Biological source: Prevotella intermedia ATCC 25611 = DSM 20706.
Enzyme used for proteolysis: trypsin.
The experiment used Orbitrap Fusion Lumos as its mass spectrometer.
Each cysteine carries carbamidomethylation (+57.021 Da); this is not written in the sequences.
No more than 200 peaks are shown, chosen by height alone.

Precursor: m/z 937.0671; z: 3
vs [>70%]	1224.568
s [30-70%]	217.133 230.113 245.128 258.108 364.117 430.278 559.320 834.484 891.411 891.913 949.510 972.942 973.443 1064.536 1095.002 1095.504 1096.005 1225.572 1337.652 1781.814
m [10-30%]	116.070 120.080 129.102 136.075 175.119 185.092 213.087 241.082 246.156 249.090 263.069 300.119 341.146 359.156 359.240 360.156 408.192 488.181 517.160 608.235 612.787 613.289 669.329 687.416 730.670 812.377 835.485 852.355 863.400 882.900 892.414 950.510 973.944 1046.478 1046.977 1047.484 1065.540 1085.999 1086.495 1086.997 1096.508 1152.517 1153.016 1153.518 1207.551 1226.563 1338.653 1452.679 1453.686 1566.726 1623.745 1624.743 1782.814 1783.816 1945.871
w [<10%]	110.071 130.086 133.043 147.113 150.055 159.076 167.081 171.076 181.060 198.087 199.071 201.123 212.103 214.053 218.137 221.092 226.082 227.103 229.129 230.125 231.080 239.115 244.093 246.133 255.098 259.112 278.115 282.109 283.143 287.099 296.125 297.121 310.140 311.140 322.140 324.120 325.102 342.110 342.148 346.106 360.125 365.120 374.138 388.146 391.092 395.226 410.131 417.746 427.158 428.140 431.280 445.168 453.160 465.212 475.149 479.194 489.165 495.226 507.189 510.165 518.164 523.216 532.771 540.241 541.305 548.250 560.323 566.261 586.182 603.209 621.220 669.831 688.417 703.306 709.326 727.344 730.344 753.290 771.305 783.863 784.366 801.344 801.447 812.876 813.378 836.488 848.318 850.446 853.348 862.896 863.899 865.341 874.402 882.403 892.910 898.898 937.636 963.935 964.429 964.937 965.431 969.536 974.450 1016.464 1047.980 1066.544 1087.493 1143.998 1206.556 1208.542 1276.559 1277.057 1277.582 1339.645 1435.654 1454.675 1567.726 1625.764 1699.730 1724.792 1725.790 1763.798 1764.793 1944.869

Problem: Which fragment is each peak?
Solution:
175.119 y1 +R
246.156 y2 +A
359.240 y3 +L
430.278 y4 +A
559.320 y5 +E
687.416 y6 +K
834.484 y7 +F
417.746 y7++
949.510 y8 +D
1064.536 y9 +D
532.771 y9++
1224.568 y10 +C
612.787 y10++
1337.652 y11 +I
669.329 y11++
1452.679 y12 +D
1566.726 y13 +N
783.863 y13++
244.093 b2 +NE
229.129 y2-NH3
541.305 y5-H2O
1206.556 y10-H2O
1207.551 y10-NH3
1435.654 y12-NH3
226.082 b2-H2O
322.140 int. YGT
360.156 int. DPF
391.092 int. CDD
408.192 int. PFY
465.212 int. PFYG
523.216 int. DPFY
566.261 int. PFYGT
120.080 Imm-F
133.043 Imm-C(cam)
136.075 Imm-Y
431.280 y4 isotope
560.323 y5 isotope
613.289 y10++ isotope
669.831 y11++ isotope
688.417 y6 isotope
784.366 y13++ isotope
835.485 y7 isotope
836.488 y7 2nd isotope
950.510 y8 isotope
1065.540 y9 isotope
1066.544 y9 2nd isotope
1225.572 y10 isotope
1338.653 y11 isotope
1339.645 y11 2nd isotope
1453.686 y12 isotope
1567.726 y13 isotope

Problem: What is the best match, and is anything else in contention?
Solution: NETMDPFYGTSNDICDDFKEALAR
Probability correct: 0.90